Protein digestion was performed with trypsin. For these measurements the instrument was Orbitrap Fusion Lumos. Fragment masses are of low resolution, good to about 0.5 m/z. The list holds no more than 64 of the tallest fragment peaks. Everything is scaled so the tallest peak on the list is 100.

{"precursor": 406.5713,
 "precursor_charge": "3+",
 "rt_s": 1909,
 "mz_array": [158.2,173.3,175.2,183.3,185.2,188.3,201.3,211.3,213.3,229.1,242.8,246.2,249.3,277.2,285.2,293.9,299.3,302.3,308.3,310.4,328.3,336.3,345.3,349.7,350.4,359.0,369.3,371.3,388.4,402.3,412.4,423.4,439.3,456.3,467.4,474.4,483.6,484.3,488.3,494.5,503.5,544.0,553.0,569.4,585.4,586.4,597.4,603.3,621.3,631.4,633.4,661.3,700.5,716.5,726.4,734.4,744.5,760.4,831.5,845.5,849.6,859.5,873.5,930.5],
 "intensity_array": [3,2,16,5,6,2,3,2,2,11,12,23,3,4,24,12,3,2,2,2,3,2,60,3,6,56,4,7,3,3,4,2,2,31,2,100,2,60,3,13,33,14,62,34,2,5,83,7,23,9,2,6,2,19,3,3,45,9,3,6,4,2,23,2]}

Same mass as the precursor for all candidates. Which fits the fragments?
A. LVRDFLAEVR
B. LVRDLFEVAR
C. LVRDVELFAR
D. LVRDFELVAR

B; LVRDLFEVAR.

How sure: 99%
Peak assignments:
ion	m/z
y4	474.4
b5	597.4
y9++	553.0
y3	345.3
b4	484.3
y6-H2O++	359.0
b6	744.5
y8++	503.5
y4-H2O or a4	456.3
b7	873.5
y5	621.3
y2	246.2
y6-H2O or a6	716.5
y1	175.2
y9-H2O++	544.0
y8-H2O++	494.5
b4++	242.8
y2-NH3	229.1
y7	849.6
b3	369.3
b5++	299.3
y1-NH3	158.2
y6	734.4
y3-NH3	328.3
y7-H2O	831.5
b4-NH3	467.4
b2	213.3